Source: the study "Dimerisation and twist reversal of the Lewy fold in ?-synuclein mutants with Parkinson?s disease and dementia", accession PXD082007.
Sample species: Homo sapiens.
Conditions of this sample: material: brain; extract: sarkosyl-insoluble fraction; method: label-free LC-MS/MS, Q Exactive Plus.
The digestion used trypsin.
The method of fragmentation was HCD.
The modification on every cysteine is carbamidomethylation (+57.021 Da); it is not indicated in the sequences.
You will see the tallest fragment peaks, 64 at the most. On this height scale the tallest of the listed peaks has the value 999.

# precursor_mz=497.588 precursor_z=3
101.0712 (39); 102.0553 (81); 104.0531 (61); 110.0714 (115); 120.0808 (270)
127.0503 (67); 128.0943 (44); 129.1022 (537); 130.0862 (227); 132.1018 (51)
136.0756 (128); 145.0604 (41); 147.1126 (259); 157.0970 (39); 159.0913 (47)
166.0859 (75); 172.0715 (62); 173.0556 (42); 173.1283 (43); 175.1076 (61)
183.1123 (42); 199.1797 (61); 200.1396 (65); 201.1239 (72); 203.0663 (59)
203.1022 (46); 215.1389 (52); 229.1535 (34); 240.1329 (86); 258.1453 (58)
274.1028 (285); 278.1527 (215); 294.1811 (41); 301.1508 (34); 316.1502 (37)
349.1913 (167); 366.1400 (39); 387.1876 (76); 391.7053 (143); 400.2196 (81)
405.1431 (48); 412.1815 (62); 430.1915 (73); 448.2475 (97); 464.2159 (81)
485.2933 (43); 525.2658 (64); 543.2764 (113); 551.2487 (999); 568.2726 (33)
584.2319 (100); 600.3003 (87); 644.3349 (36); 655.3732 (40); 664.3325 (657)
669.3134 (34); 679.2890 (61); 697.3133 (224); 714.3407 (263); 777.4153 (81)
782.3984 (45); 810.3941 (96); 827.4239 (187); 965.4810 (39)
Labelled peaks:
| m/z | ion |
|---|---|
| 147.1126 | y1 +K |
| 278.1527 | y2 +M |
| 349.1913 | y3 +A |
| 464.2159 | y4 +D |
| 551.2487 | y5 +S |
| 664.3325 | y6 +I |
| 777.4153 | y7 +I |
| 173.0556 | b2 +GD |
| 301.1508 | b3 +K |
| 430.1915 | b4 +E |
| 543.2764 | b5 +I |
| 600.3003 | b6 +G |
| 714.3407 | b7 +N |
| 827.4239 | b8 +I |
| 129.1022 | y1-H2O |
| 130.0862 | y1-NH3 |
| 412.1815 | b4-H2O |
| 525.2658 | b5-H2O |
| 697.3133 | b7-NH3 |
| 810.3941 | b8-NH3 |
| 145.0604 | a2 |
| 172.0715 | GN internal |
| 173.1283 | IS-CO internal |
| 183.1123 | IS-H2O internal |
| 201.1239 | IS internal |
| 203.0663 | SD internal |
| 240.1329 | KE-H2O internal |
| 258.1453 | KE internal |
| 274.1028 | SDA internal |
| 316.1502 | ISD internal |
| 387.1876 | ISDA internal |
| 405.1431 | SDAM internal |
| 102.0553 | imm E |
| 104.0531 | imm M |
Peptide: GDKEIGNIISDAMK (firm)
Modified residues: none | Cleavages seen: 12 of 13 | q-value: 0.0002 | Protein: 60 kDa heat shock protein, mitochondrial (HSPD1, P10809) | Residues: 178-191 | Residues whose order the peaks leave open: G1-D2